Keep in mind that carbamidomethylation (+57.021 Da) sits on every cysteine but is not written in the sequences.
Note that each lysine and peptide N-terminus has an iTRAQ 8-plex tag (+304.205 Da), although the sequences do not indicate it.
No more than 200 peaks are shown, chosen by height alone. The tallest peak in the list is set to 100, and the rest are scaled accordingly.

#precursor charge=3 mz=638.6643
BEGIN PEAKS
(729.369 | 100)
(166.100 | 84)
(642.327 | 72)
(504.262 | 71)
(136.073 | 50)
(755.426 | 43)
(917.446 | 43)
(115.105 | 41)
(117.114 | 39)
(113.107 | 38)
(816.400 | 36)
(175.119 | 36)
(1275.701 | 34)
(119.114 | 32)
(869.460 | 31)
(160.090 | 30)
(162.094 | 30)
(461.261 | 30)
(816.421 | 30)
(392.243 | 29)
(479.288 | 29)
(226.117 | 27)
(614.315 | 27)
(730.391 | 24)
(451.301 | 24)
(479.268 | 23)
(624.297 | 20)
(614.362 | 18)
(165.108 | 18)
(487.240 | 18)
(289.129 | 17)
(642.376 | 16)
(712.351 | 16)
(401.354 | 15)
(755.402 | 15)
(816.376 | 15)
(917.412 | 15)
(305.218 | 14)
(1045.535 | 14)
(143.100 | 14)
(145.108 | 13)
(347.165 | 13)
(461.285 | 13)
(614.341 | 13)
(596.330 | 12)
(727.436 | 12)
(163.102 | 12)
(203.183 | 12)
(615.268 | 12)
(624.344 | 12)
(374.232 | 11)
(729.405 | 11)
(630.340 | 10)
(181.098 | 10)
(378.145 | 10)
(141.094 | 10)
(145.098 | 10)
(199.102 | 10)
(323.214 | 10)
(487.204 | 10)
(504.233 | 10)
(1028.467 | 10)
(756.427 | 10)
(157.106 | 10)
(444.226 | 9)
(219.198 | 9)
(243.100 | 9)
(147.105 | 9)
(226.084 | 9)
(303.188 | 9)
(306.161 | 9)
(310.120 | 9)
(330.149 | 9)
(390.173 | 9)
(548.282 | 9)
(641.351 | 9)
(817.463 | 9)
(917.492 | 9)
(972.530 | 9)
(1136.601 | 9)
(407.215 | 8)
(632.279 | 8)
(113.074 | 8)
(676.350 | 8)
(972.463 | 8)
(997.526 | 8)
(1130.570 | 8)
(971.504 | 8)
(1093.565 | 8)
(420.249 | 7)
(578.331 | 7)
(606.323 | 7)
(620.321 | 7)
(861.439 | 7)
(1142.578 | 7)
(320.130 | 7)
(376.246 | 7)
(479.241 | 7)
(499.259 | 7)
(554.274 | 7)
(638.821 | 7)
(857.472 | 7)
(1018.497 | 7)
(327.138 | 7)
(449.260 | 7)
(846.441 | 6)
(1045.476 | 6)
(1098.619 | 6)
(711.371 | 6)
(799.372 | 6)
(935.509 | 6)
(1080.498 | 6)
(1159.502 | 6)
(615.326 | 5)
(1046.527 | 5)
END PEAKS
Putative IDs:
1. SSYLNQTSPQPTMR (0.99)
Calculated monoisotopic mass: 1912.9620 Da
Precursor error: +4.8 ppm
Residues whose order the peaks leave open: P9-Q10
Labelled peaks:
- 175.119: y1+
- 306.161: y2+
- 407.215: y3+
- 504.262: y4+
- 729.369: y6+
- 816.400: y7+
- 917.446: y8+
- 392.243: b1+
- 479.268: b2+
- 642.327: b3+
- 755.426: b4+
- 869.460: b5+
- 997.526: b6+
- 289.129: y2-NH3+
- 390.173: y3-NH3+
- 487.240: y4-NH3+
- 614.315: y5-H2O+
- 711.371: y6-H2O+
- 712.351: y6-NH3+
- 799.372: y7-NH3+
- 1028.467: y9-NH3+
- 461.261: b2-H2O+
- 614.341: a3+
- 330.149: int(PTM)
- 136.073: immonium Y
- 113.107: reporter
- 115.105: reporter
- 117.114: reporter
- 119.114: reporter
- 756.427: b4+ isotope

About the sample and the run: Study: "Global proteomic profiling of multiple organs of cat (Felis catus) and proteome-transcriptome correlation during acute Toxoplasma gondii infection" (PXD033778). Sample organism: Felis catus. The sample: time: 7 days post-infection. For digestion, trypsin was used. Tandem mass spectra were obtained on TripleTOF 5600.